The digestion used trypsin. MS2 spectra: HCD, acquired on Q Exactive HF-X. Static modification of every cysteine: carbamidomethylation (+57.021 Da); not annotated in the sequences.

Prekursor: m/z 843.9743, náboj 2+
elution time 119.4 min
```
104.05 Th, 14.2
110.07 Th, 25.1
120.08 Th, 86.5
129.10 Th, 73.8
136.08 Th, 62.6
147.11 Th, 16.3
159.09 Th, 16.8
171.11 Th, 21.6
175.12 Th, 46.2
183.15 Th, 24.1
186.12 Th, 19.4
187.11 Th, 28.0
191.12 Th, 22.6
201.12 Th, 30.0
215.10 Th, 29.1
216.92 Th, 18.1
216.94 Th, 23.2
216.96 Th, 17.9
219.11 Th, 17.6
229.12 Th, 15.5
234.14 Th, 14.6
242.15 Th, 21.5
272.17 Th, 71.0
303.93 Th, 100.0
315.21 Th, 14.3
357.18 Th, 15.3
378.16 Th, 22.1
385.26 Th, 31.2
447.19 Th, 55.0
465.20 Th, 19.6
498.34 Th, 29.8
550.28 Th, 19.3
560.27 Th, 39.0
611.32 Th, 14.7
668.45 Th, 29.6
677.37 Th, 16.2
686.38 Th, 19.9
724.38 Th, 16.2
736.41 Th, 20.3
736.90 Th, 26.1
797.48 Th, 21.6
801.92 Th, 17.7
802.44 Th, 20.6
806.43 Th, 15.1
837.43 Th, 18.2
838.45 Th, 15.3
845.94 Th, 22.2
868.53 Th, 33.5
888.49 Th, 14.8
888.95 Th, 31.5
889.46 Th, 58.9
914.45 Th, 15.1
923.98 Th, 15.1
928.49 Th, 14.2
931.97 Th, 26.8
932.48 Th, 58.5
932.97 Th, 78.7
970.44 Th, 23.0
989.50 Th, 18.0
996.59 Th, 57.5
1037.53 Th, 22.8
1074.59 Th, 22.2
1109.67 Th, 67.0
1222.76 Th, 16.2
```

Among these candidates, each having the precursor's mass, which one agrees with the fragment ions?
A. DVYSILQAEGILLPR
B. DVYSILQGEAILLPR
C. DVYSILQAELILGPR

A - DVYSILQAEGILLPR.

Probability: 99%
Ions assigned: 136.08: Y immonium, 175.12: y1, 187.11: a2, 215.10: b2, 272.17: y2, 378.16: b3, 385.26: y3, 447.19: b4-H2O, 465.20: b4, 498.34: y4, 560.27: b5-H2O, 668.45: y6, 797.48: y7, 868.53: y8, 996.59: y9, 1109.67: y10, 1222.76: y11